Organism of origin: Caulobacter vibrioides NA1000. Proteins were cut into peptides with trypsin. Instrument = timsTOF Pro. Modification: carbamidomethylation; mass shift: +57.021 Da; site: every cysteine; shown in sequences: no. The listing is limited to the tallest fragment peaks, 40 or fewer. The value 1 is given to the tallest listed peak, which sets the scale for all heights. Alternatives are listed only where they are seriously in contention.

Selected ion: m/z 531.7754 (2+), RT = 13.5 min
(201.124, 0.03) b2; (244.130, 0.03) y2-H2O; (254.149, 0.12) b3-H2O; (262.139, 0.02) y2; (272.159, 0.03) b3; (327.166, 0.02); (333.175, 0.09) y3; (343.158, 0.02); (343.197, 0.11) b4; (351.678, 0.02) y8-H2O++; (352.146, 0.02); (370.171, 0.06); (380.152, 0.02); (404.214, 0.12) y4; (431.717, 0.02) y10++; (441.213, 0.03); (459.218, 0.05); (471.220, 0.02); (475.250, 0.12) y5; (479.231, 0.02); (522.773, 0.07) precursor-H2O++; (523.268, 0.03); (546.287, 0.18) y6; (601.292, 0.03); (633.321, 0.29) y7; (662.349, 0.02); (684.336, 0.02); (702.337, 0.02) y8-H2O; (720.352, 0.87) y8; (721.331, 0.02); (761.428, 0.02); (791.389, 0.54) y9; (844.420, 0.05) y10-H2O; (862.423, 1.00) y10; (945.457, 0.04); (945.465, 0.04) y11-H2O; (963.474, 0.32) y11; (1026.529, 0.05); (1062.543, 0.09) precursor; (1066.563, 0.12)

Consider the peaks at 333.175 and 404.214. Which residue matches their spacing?
Difference 71.039, in line with alanine (A) (residue mass 71.037).

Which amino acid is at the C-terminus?
Lysine [K].

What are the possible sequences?
VTAASSAAAADK
Est. probability: 0.99
Next best: none close